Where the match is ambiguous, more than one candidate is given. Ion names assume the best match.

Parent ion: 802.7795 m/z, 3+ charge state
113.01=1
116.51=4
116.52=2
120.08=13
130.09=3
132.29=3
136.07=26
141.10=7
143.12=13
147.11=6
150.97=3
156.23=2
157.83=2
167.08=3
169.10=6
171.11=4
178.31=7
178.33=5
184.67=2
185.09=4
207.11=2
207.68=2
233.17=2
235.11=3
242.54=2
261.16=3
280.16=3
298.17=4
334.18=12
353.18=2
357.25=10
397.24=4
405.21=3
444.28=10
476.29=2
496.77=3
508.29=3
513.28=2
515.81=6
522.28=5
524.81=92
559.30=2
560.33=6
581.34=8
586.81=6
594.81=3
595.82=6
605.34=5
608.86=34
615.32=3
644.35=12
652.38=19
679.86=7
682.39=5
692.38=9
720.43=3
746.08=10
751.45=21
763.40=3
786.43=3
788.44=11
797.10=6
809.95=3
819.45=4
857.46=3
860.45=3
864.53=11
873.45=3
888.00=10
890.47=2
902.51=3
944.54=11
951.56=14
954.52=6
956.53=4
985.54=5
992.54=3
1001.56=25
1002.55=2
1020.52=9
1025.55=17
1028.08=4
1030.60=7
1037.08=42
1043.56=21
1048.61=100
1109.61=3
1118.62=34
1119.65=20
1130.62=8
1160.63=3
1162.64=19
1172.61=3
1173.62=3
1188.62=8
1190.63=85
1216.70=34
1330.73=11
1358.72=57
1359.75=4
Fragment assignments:
147.11	y1 +K
357.25	y3 +PL
444.28	y4 +S
581.34	y5 +H
652.38	y6 +A
751.45	y7 +V
864.53	y8 +L
951.56	y9 +S
476.29	y9²⁺
1048.61	y10 +P
524.81	y10²⁺
1119.65	y11 +A
560.33	y11²⁺
1216.70	y12 +P
608.86	y12²⁺
682.39	y13²⁺ +F
809.95	y16²⁺ +PAS
888.00	y17²⁺ +R
944.54	y18²⁺ +I
1001.56	y19²⁺ +N
1037.08	y20²⁺ +A
1118.62	y21²⁺ +Y
746.08	y21³⁺
171.11	b2 +GL
334.18	b3 +Y
405.21	b4 +A
788.44	b7 +NIR
956.53	b9 +PA
1043.56	b10 +S
522.28	b10²⁺
1190.63	b11 +F
595.82	b11²⁺
644.35	b12²⁺ +P
1358.72	b13 +A
679.86	b13²⁺
1025.55	b20²⁺
1130.62	b22²⁺ +PL
130.09	y1-NH3
1030.60	y10-H2O
515.81	y10-H2O²⁺
1028.08	y20-H2O²⁺
1109.61	y21-H2O²⁺
615.32	b6-NH3
513.28	b10-H2O²⁺
1172.61	b11-H2O
586.81	b11-H2O²⁺
763.40	b15-NH3²⁺
143.12	a2
1162.64	a11
1330.73	a13
141.10	PA-CO internal
167.08	PS-H2O internal
169.10	PA internal
185.09	PS internal
207.11	YA-CO internal
235.11	YA internal
280.16	PSL-H2O internal
298.17	PSL internal
353.18	PAPS internal
397.24	PSLV internal
605.34	PSLVAH internal
120.08	imm(F)
136.07	imm(Y)
1173.62	b11-H2O M+1
Match: GLYANIRPASFPAPSLVAHSPLK, probability 99%
PTMs: none | Calculated mass: 2405.3219 Da | Neutral mass: 2405.317 Da | Cleavage: one end was not made by the enzyme | Order taken from the database: G1-L2, P8-A9, P21-L22

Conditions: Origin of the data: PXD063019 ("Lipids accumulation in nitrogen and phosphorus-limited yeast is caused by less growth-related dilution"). The study's record names Yarrowia lipolytica and Rhodotorula toruloides. Sample conditions: strain: IFO0880; material: cells; method: label-free data-dependent acquisition, Orbitrap Fusion Lumos. Enzyme: trypsin. Precursors were fragmented using HCD.